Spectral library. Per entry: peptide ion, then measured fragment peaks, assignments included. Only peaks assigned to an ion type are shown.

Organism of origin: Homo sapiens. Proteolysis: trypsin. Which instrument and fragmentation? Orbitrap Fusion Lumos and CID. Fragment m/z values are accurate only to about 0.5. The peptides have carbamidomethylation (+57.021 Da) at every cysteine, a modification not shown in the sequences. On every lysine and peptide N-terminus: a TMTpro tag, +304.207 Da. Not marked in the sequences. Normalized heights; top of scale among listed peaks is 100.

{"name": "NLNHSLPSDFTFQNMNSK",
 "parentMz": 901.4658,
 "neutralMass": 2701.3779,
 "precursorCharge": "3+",
 "mzs": [426.85,451.40,483.37,538.33,539.17,584.34,634.37,637.36,641.90,646.38,652.44,653.43,715.51,757.10,766.03,783.44,830.67,839.43,860.55,870.39,916.97,951.68,960.62,965.52,983.54,984.60,1007.53,1008.46,1025.40,1026.15,1083.08,1126.43,1282.78,1420.69,1421.56,1677.79,1719.84,1720.97],
 "intensities": [13,15,13,23,4,4,4,4,39,15,42,8,18,34,29,41,24,20,100,14,7,8,41,10,76,12,6,16,22,52,18,14,5,11,7,6,15,6],
 "annotation": ["b5-H2O++","y1","b6-H2O++","y2","y2 M+1","b8++","y3-H2O","y8++","b9++","b3","y3","y3 M+1","b10++","b11-H2O++","b11++","y4 or b4","b12-H2O++","b12++","y12++","b5","y13++","b14-H2O++ or y14-H2O++","y14++ or b14++","b6-H2O","b6","b6 M+1","y6-H2O","y6-NH3","y6","b15++","b16++","b17++","b9","y9","y9 M+1","b12","y12","y12 M+1"]}
Certainty: very strong